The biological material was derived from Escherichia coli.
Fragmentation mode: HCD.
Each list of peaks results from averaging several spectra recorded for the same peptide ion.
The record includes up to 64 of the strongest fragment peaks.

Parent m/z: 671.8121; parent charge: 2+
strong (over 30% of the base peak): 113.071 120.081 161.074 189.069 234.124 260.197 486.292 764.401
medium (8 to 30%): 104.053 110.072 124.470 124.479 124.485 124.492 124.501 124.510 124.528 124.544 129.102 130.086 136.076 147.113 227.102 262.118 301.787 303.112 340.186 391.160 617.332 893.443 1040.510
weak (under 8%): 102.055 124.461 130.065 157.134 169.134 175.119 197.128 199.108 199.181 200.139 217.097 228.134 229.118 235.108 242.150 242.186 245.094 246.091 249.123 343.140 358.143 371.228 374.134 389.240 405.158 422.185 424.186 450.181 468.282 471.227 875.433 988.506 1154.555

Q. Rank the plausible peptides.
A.
#1 GMNFEFMPELK (high)

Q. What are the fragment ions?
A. 147.113 (y1) | 260.197 (y2) | 389.240 (y3) | 486.292 (y4) | 617.332 (y5) | 764.401 (y6) | 893.443 (y7) | 1040.510 (y8) | 1154.555 (y9) | 189.069 (b2) | 303.112 (b3) | 450.181 (b4) | 129.102 (y1-18) | 130.086 (y1-17) | 242.186 (y2-18) | 371.228 (y3-18) | 468.282 (y4-18) | 875.433 (y7-18) | 161.074 (a2) | 422.185 (a4) | 199.108 (internal PE-28) | 227.102 (internal PE) | 234.124 (internal NF-28) | 246.091 (internal MN) | 262.118 (internal NF) | 340.186 (internal PEL) | 358.143 (internal MPE) | 391.160 (internal NFE) | 424.186 (internal FEF) | 471.227 (internal MPEL) | 102.055 (imm(E)) | 104.053 (imm(M)) | 120.081 (imm(F))